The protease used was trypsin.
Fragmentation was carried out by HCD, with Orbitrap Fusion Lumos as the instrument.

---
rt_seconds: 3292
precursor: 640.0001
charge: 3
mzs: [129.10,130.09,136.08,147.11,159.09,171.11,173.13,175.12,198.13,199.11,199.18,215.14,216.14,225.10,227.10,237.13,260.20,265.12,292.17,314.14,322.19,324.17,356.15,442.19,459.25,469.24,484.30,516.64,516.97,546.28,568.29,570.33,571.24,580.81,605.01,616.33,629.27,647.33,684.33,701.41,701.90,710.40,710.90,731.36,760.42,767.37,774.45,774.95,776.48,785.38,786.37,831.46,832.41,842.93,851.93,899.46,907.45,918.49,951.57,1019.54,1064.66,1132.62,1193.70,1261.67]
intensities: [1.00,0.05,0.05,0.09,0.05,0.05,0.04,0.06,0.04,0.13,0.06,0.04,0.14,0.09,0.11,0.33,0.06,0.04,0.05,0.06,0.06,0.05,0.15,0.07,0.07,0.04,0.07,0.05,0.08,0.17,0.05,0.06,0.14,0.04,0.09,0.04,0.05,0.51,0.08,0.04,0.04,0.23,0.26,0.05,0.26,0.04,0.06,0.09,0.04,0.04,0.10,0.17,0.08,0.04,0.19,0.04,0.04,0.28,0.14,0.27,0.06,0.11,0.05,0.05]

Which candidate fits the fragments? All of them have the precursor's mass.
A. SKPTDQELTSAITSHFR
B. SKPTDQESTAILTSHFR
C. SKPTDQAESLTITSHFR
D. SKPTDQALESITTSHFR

Which one? A, SKPTDQELTSAITSHFR. The b and y ion matches total 16 for A, 12 for B, 10 for C and 9 for D.

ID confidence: 99%
What each peak is: y1 at 175.12, b2-H2O at 198.13, b2-NH3 at 199.11, b2 at 216.14, int. PTD at 314.14, y2 at 322.19, y5++ at 324.17, y3 at 459.25, y4 at 546.28, y15+++ at 568.29, int. PTDQE at 571.24, y5 at 647.33, int. PTDQEL at 684.33, y6 at 760.42, b7 at 786.37, y7 at 831.46, y15-H2O++ at 842.93, y15++ at 851.93, b8 at 899.46, y8 at 918.49, y9 at 1019.54, y10 at 1132.62, y11 at 1261.67